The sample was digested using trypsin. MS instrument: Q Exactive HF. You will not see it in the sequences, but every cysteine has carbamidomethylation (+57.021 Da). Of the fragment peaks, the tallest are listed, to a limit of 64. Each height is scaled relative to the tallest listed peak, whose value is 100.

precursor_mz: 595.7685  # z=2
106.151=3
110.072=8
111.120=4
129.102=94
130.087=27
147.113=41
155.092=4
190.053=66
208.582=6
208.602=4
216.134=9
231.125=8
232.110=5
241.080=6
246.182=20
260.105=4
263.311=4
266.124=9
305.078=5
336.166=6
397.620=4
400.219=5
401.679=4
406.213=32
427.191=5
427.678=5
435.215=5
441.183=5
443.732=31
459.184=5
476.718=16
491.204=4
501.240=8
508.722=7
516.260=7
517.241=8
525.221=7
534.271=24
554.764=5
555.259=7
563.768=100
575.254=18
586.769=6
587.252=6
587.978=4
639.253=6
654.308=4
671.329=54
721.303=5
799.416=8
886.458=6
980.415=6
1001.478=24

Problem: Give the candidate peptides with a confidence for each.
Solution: (+42.01)-M(+15.99)DSKHQCVK
Confidence in the match: 0.99

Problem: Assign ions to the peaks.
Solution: 563.768 [p-CH4SO++]; 129.102 [y1-H2O+]; 190.053 [b1+]; 671.329 [y5+]; 147.113 [y1+]; 406.213 [y3+]; 443.732 [y7++]; 130.087 [y1-NH3+]; 534.271 [y4+]; 1001.478 [y8+]; 246.182 [y2+]; 266.124 [int. HQ]; 216.134 [int. SK]; 517.241 [y4-NH3+]; 799.416 [y6+]; 110.072 [Imm-H]; 501.240 [y8++]; 525.221 [int. HQCV]; 516.260 [y4-H2O+]; 586.769 [p-H2O++]; 587.252 [p-NH3++]; 639.253 [b5-H2O+]; 886.458 [y7+]; 336.166 [y5++]; 241.080 [b2-CH4SO+]; 400.219 [y6++]; 435.215 [y7-NH3++]; 232.110 [int. CV-CO]; 305.078 [b2+]; 260.105 [int. CV]; 654.308 [y5-NH3+]